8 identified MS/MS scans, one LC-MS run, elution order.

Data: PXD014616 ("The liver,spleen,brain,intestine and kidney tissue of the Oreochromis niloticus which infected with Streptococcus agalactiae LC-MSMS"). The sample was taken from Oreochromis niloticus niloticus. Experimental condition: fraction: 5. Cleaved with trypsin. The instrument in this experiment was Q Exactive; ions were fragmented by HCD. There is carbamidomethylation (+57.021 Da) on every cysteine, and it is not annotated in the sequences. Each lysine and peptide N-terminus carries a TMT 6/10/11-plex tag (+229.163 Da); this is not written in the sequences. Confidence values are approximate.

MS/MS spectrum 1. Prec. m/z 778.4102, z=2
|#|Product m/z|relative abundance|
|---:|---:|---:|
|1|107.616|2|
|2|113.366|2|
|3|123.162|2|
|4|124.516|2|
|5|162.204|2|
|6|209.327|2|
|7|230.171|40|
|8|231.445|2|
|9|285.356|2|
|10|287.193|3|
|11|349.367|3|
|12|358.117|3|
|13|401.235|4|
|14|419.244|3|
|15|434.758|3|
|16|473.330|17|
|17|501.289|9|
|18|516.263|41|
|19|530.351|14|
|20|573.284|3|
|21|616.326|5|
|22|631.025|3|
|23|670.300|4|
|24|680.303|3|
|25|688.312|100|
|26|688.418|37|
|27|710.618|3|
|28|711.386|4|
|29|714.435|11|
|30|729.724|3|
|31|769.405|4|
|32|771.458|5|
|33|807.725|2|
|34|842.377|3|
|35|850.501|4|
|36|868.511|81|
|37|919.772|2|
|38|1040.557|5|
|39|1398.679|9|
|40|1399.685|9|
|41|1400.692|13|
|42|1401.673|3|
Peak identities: intact tag (230.171), b1 (287.193), b2 (401.235), y7++ (434.758), y2 (473.330), b3 (516.263), y3 (530.351), b4 (573.284), b5-H2O (670.300), b5 (688.312), y5 (714.435), p-H2O++ (769.405), y6 (771.458), y7-H2O (850.501), y7 (868.511), y9 (1040.557)
Best candidate: GNN[Deamidated]GDPGPSGPK
Confidence in the match: high
Precursor neutral mass: 1554.806 Da | Order not shown by the fragments: P8-S9, P11-K12

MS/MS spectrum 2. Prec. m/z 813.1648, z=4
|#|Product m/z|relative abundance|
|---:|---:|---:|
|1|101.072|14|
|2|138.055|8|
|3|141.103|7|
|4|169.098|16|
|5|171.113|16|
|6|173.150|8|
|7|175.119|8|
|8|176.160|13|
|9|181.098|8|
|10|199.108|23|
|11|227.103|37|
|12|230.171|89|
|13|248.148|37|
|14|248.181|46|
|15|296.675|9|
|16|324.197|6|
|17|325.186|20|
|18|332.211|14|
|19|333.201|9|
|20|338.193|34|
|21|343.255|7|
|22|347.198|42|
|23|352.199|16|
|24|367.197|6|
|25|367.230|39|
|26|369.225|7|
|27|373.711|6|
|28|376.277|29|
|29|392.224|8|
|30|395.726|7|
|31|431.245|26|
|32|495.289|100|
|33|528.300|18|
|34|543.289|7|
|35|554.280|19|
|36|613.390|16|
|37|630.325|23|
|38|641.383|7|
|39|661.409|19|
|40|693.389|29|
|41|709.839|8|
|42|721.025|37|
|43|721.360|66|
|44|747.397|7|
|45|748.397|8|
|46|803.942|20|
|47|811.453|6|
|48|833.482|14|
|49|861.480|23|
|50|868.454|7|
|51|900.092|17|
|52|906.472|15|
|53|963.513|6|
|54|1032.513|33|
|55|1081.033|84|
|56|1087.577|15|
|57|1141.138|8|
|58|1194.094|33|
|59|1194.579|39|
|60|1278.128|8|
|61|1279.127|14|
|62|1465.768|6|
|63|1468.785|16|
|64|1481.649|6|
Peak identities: imm(Q) (101.072), internal-PA-CO (141.103), internal-PA (169.098), internal-PT-CO (171.113), y1 (175.119), internal-PT-H2O (181.098), internal-PT (199.108), internal-PE (227.103), intact tag (230.171), b2++ (248.148), b3++ (296.675), b4-H2O++ (338.193), b4++ (347.198), y3-NH3 (352.199), internal-PTPA (367.197), b1 (367.230), y3 (369.225), b5++ (395.726), b6++ (431.245), b2 (495.289), y5 (543.289), y6 (630.325), b4 (693.389), y17+++ (721.025), y17+++ 13C (721.360), a6 (833.482), b6 (861.480), y8 (906.472), y16++ (1032.513), y17++ (1081.033), b8 (1087.577), y19++ (1194.094), y21++ (1278.128), y13 (1481.649)
Best candidate: HQPTPAPEPPQKDDSEEYISSSPPR selected as M+2
Confidence in the match: high
Precursor neutral mass: 3248.630 Da (M+2 peak) | Order not shown by the fragments: P7-E8, P10-K12, D13-E17, Y18-I19

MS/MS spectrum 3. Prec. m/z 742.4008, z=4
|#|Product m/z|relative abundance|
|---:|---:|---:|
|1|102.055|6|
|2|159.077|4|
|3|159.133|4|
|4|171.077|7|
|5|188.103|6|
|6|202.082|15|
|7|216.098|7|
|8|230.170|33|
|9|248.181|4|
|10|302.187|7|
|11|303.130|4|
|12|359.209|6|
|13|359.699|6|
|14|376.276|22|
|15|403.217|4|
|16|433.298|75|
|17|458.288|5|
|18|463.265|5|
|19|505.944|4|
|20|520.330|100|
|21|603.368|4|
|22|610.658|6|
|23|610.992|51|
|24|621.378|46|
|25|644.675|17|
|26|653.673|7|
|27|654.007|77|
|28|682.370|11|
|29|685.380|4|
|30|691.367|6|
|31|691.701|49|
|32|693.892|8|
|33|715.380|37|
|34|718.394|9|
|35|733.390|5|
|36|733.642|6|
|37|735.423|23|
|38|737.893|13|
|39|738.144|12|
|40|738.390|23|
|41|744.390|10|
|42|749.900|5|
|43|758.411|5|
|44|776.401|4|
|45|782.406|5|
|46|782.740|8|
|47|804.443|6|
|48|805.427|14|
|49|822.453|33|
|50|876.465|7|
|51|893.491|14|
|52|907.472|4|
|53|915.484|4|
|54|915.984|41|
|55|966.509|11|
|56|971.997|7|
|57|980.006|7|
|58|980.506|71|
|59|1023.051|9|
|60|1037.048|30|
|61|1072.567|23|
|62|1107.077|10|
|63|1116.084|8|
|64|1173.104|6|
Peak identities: imm(E) (102.055), internal-AS (159.077), internal-NT-CO (188.103), internal-SN (202.082), internal-NT (216.098), intact tag (230.170), y4-H2O++ (302.187), internal-SNT (303.130), y5-H2O++ (359.209), y5-NH3++ (359.699), y1 (376.276), y6-NH3++ (403.217), y2 (433.298), b4++ (458.288), b9+++ (505.944), y3 (520.330), y4-H2O (603.368), b12+++ (610.992), y4 (621.378), b13+++ (654.007), b8-NH3++ (685.380), b14+++ (691.701), b8++ (693.892), b15+++ (715.380), y5-NH3 (718.394), y5 (735.423), p-NH3++++ (737.893), p-NH3++++ 13C (738.144), p-NH3++++ 13C2 (738.390), b16+++ (744.390), b9-NH3++ (749.900), b9++ (758.411), b17+++ (782.406), b17+++ 13C (782.740), y6-H2O (804.443), y6-NH3 (805.427), y6 (822.453), y7-NH3 (876.465), y7 (893.491), b12-NH3++ (907.472), b12++ (915.984), b13-NH3++ (971.997), b13++ (980.506), b14++ (1037.048), b15++ (1072.567), b16-H2O++ (1107.077), b16++ (1116.084), b17++ (1173.104)
Best candidate: KQAEAERDELSDELASNTSGK selected as M+1
Confidence in the match: high
Precursor neutral mass: 2965.574 Da (M+1 peak) | Order not shown by the fragments: K1-E4, A5-D8, L10-D12

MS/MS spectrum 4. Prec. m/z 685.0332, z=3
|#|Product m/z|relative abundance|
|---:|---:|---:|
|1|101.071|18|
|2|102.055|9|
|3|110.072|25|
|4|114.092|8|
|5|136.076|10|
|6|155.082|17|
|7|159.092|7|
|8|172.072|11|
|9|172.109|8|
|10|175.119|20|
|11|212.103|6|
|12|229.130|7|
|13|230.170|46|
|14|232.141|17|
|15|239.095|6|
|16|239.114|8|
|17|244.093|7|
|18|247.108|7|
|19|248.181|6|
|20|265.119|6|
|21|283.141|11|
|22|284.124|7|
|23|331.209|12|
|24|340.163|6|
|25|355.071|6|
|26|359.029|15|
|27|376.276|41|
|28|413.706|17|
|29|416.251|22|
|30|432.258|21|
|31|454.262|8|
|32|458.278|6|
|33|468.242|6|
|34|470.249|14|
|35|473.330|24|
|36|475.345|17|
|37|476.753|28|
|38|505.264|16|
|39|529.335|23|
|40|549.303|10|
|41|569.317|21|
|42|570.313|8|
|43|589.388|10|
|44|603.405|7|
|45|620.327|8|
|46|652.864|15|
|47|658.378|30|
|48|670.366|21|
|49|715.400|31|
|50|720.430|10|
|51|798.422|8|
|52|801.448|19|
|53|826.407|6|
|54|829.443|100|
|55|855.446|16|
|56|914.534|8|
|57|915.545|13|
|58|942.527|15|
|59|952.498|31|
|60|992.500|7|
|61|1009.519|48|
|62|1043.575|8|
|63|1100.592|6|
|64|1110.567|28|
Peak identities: imm(Q) (101.071), imm(E) (102.055), imm(H) (110.072), internal-GP (155.082), imm(W) (159.092), internal-GN (172.072), y1 (175.119), internal-GPG (212.103), intact tag (230.170), y2 (232.141), internal-TH (239.114), internal-PGQ (283.141), y3 (331.209), internal-THT (340.163), b1 (416.251), y4 (432.258), y9-NH3++ (468.242), y9++ (476.753), y10++ (505.264), b2 (529.335), y5 (569.317), b3 (658.378), y6 (670.366), b4 (715.400), y7 (798.422), a5 (801.448), b5 (829.443), y8 (855.446), a6 (914.534), a6 13C (915.545), b6 (942.527), y9 (952.498), y10-NH3 (992.500), y10 (1009.519), b7 (1043.575), b8 (1100.592), y11 (1110.567)
Best candidate: WLEGNITGPGQTHTVGR selected as M+1
Confidence in the match: high
Precursor neutral mass: 2052.078 Da (M+1 peak) | Order not shown by the fragments: none

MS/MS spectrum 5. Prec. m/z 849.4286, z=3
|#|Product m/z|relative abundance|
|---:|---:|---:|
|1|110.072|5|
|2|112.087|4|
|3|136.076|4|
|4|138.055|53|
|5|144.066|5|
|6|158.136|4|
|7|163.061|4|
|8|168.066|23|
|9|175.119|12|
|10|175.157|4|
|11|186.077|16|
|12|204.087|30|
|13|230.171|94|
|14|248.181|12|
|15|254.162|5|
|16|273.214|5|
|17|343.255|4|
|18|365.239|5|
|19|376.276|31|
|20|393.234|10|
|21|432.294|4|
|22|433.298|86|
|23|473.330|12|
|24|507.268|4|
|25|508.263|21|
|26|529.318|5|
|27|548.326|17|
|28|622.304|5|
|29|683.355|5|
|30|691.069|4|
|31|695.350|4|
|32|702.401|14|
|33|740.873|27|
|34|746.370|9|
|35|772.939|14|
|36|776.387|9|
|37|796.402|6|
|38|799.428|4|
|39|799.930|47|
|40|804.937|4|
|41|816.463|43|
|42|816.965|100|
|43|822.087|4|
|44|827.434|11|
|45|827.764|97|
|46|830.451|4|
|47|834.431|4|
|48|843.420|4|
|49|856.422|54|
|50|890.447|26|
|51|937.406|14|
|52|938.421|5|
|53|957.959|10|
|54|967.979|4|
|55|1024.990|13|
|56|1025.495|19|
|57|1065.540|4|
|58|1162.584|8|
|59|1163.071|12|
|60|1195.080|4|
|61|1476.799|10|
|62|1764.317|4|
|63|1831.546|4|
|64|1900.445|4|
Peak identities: imm(Y) (136.076), intact tag (230.171), a1 (365.239), y1 (376.276), b1 (393.234), y2 (433.298), b2 (508.263), y3 (548.326), b3 (622.304), b8++ (683.355), y4 (695.350), y5-CH4SO (702.401), b9++ (740.873), y11-CH4SO++ (772.939), b10++ (776.387), y11++ (804.937), p-CH4SO+++ (827.764), p-NH3+++ (843.420), b12++ (890.447), b6 (937.406), y8 (1065.540)
Best candidate: YDNAEDAKDALDAM[Oxidation]N[Deamidated]GK selected as M+1
Confidence in the match: fairly high
Precursor neutral mass: 2545.264 Da (M+1 peak) | Order not shown by the fragments: A4-D6, A7-K8, L11-D12

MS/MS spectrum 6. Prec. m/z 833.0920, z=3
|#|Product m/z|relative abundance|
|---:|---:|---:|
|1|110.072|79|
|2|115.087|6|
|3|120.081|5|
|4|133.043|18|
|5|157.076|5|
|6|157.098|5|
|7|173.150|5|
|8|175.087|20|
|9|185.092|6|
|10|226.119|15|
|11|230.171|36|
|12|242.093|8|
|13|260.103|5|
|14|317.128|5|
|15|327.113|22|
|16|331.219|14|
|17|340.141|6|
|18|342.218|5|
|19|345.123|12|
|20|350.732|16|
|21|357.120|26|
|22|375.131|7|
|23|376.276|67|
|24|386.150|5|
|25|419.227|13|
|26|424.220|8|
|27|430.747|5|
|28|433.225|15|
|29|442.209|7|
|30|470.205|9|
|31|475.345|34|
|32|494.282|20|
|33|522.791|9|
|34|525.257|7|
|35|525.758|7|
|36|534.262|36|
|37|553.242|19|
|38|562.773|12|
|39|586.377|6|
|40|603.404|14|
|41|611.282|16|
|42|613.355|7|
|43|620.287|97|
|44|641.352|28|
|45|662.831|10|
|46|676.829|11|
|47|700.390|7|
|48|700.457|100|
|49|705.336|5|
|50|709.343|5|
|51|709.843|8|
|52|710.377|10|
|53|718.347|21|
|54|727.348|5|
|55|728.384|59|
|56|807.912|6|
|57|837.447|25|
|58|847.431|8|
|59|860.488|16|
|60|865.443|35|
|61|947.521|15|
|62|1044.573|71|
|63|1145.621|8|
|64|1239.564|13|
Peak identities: imm(H) (110.072), imm(F) (120.081), imm(C(cam)) (133.043), internal-PS-CO (157.098), internal-PS (185.092), internal-PQ (226.119), intact tag (230.171), internal-W[Oxidation]G (260.103), internal-PSC-H2O (327.113), b1 (331.219), internal-HW[Oxidation] (340.141), y4-NH3++ (342.218), internal-PSC (345.123), y4++ (350.732), internal-W[Oxidation]GD (375.131), y1 (376.276), internal-CPQ (386.150), b5-H2O++ (424.220), y5++ (430.747), b5++ (433.225), y2 (475.345), b2 (494.282), y7++ (522.791), b6-H2O++ (525.257), b6-H2O++ 13C (525.758), b6++ (534.262), b7++ (562.773), y3-NH3 (586.377), y3 (603.404), b8-H2O++ (611.282), a3 (613.355), b8++ (620.287), b3 (641.352), b9++ (676.829), a4 (700.390), y4 (700.457), b4-H2O (710.377), b10-H2O++ (718.347), b10++ (727.348), b4 (728.384), y12-H2O++ (807.912), a5 (837.447), b5-H2O (847.431), y5 (860.488), b5 (865.443), y6 (947.521), y7 (1044.573), y8 (1145.621), b8 (1239.564)
Best candidate: TYFSHW[Oxidation]GDLTPSCPQVK
Confidence in the match: fairly high
Precursor neutral mass: 2496.254 Da | Order not shown by the fragments: none

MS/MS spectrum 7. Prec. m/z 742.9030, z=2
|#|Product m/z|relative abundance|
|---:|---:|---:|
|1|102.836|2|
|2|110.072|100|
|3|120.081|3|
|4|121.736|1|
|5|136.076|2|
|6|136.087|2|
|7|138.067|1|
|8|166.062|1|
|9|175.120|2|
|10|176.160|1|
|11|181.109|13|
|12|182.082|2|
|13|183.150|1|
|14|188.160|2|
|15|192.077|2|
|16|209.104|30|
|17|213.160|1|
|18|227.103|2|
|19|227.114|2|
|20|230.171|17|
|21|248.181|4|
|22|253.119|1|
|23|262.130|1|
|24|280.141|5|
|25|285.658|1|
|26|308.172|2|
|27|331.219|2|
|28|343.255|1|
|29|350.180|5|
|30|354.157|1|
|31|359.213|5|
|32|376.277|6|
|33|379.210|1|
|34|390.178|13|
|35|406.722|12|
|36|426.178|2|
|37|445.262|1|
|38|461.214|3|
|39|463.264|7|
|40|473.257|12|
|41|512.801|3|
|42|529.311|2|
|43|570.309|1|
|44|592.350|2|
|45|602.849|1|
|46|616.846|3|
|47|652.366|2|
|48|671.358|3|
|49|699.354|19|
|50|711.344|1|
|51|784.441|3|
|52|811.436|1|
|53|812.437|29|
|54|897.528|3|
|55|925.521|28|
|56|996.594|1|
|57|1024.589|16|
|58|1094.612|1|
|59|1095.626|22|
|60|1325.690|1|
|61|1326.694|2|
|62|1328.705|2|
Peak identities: imm(H) (110.072), imm(Y) (136.076), internal-AH-CO (181.109), y1 (182.082), internal-AH (209.104), internal-LV (213.160), internal-PE (227.103), intact tag (230.171), y2 (253.119), internal-AHA (280.141), internal-VAH (308.172), a1 (331.219), b1 (359.213), internal-VAHA (379.210), y3 (390.178), a2 (445.262), y4 (461.214), b2 (473.257), b3 (570.309), b9++ (616.846), b10++ (652.366), a4 (671.358), b4 (699.354), a5 (784.441), b5 (812.437), a6 (897.528), b6 (925.521), a7 (996.594), b7 (1024.589), b8 (1095.626)
Best candidate: ENPELLVAHAY
Confidence in the match: high
Precursor neutral mass: 1483.791 Da | Specificity: one end was not made by the enzyme | Order not shown by the fragments: none

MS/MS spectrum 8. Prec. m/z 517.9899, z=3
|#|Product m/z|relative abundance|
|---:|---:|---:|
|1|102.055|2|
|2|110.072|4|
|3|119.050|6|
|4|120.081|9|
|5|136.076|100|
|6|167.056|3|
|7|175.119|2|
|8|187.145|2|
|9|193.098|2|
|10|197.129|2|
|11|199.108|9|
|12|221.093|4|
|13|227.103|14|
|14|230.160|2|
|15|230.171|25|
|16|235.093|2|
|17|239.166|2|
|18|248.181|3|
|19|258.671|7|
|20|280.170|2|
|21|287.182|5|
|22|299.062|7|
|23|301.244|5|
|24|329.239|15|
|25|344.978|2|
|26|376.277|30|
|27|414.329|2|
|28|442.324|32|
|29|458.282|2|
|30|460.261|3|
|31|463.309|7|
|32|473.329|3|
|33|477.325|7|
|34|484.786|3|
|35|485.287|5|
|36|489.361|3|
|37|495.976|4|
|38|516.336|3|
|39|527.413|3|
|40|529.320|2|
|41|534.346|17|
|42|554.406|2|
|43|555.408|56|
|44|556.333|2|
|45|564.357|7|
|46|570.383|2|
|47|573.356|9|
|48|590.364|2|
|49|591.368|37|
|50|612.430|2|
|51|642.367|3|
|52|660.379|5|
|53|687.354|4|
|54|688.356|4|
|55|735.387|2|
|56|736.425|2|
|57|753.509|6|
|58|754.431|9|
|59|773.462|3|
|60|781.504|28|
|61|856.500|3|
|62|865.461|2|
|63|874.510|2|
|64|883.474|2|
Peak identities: imm(E) (102.055), intact tag (230.171), y1 (376.277), b2 (460.261), y2 (463.309), y3 (564.357), b4-H2O (642.367), b4 (660.379), b5 (773.462), b6-H2O (856.500), b6 (874.510)
Best candidate: TEISLTLTSK selected as M+1
Confidence in the match: fairly high
Precursor neutral mass: 1550.948 Da (M+1 peak) | Order not shown by the fragments: T1-E2, I3-S4